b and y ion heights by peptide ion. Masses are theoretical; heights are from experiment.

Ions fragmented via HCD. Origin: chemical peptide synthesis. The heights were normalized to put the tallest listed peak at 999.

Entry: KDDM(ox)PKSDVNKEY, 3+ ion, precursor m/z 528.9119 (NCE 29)
182.081  999 y1
311.124  166 y2
359.156  166 b3
467.203  333 b8^2+
573.758  333 b10^2+
613.790  166 y10^2+
637.806  832 b11^2+
671.303  333 y11^2+
728.817  999 y12^2+
854.389  166 y7

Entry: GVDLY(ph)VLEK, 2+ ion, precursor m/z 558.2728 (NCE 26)
147.113  50 y1
157.097  290 b2
272.124  210 b3
276.155  60 y2
385.208  20 b4
389.239  50 y3
422.714  30 y6^2+
480.228  210 y7^2+
488.308  80 y4
529.762  30 y8^2+
628.238  10 b5
727.306  10 b6
731.338  380 y5
844.422  220 y6
959.449  999 y7
969.433  20 b8

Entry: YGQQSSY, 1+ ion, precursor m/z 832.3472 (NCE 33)
182.081  200 y1
221.092  290 b2
269.113  220 y2
349.151  999 b3
356.145  70 y3
477.209  370 b4
484.204  150 y4
564.241  160 b5
612.262  30 y5
651.273  200 b6
669.284  70 y6

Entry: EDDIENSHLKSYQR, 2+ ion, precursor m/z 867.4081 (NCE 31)
175.119  310 y1
303.178  210 y2
360.104  539 b3
466.241  230 y3
473.188  50 b4
509.775  70 y8^2+
553.273  999 y4
566.797  280 y9^2+
602.230  50 b5
631.318  290 y10^2+
681.368  749 y5
687.860  430 y11^2+
745.373  450 y12^2+
794.452  679 y6
802.887  70 y13^2+
931.511  460 y7
940.364  150 b8
1018.543  390 y8
1053.448  150 b9
1132.586  500 y9
1181.543  70 b10
1261.628  370 y10

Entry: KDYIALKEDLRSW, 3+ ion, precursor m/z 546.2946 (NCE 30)
244.129  150 b2
292.129  100 y2
407.193  50 b3
448.230  100 y3
467.243  400 y7^2+
481.271  100 b8^2+
520.277  100 b4
523.785  100 y8^2+
538.785  100 b9^2+
559.304  250 y9^2+
561.314  599 y4
591.314  300 b5
615.846  150 y10^2+
676.341  450 y5
697.377  450 y11^2+
704.398  250 b6
754.891  999 y12^2+
805.384  899 y6
933.479  300 y7
1046.563  100 y8
1117.600  100 y9

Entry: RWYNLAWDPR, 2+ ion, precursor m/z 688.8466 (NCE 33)
175.119  90 y1
272.172  999 y2
804.415  10 b6
990.494  10 b7
1105.521  679 b8
1220.585  10 y9

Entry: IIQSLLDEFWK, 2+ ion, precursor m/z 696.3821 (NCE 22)
147.113  160 y1
227.175  779 b2
333.192  150 y2
355.234  519 b3
442.266  200 b4
475.753  10 y7^2+
480.261  120 y3
555.350  220 b5
583.298  999 y9^2+
609.303  130 y4
639.840  190 y10^2+
668.434  110 b6
724.330  450 y5
783.461  30 b7
837.414  769 y6
912.504  40 b8
950.498  200 y7
1037.530  679 y8
1059.572  40 b9
1165.589  719 y9
1245.651  40 b10
1278.673  40 y10

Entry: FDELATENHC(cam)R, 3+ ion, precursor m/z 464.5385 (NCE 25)
175.119  30 y1
236.608  20 y3^2+
263.103  430 b2
293.629  40 y4^2+
335.150  90 y2
392.145  150 b3
408.674  280 y6^2+
444.193  699 y7^2+
472.209  70 y3
500.735  519 y8^2+
505.229  20 b4
565.256  799 y9^2+
586.251  140 y4
622.770  999 y10^2+
715.294  120 y5
816.342  190 y6
887.379  180 y7
1000.463  30 y8

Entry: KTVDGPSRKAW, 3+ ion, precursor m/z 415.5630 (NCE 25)
205.097  80 y1
230.150  20 b2
276.134  30 y2
329.218  10 b3
372.711  20 y6^2+
401.222  729 y7^2+
444.245  120 b4
458.735  250 y8^2+
485.277  20 b9^2+
501.267  20 b5
508.270  400 y9^2+
520.796  80 b10^2+
558.793  999 y10^2+
647.362  20 y5
744.415  30 y6
801.437  70 y7
841.453  10 b8
916.464  160 y8